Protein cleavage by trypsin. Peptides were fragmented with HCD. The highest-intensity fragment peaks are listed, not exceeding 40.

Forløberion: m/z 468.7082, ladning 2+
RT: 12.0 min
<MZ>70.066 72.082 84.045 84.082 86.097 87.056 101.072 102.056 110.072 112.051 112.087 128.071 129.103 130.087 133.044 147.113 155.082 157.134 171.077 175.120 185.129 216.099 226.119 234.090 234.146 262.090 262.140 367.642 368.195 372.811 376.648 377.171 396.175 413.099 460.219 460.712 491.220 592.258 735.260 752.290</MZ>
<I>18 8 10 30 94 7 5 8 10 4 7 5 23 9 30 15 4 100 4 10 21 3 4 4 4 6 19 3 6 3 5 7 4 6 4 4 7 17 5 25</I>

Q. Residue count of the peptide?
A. Its length is 8 residues.

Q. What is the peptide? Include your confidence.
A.
1. ALC[+57.0215]TNDDK	very high

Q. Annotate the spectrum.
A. 157.134 -> a2, 86.097 -> imm. L/I, 84.082 -> imm. K-17, 133.044 -> imm. C(cam), 752.290 -> y6, 129.103 -> y1-18, 185.129 -> b2, 262.140 -> y2, 592.258 -> y5, 147.113 -> y1, 130.087 -> y1-17, 377.171 -> y3, 87.056 -> imm. N, 735.260 -> y6-17, 376.648 -> y6^2+, 216.099 -> int(TN), 367.642 -> y6-18^2+

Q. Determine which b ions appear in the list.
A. b2.

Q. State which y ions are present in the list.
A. y1, y2, y3, y5 and y6.

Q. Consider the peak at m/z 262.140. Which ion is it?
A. The ion y2 gives the peak at m/z 262.140; it corresponds to the last 2 residues (DK), charge 1+.